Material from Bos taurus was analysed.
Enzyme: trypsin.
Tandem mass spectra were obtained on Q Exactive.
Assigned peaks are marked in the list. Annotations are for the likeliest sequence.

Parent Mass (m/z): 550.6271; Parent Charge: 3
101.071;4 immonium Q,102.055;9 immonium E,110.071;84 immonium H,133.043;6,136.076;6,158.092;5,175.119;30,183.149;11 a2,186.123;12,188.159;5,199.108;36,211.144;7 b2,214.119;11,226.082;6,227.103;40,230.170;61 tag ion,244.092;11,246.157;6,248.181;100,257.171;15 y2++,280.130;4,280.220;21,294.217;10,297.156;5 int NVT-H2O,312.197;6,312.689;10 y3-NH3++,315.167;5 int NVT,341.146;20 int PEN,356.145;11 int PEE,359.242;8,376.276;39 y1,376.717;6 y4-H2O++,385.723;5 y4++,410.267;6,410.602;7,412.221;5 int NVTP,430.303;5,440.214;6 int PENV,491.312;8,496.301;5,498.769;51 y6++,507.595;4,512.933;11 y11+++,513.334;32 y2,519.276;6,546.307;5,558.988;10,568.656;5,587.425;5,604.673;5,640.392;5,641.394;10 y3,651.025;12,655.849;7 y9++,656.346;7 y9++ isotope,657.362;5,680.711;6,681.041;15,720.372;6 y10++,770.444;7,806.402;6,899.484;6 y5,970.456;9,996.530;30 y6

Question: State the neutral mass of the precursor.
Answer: The neutral mass is 1648.859 Da, from (m/z − 1.00728) × 3.

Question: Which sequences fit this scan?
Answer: LPENVTPEEQHK(+229.16) [0.99]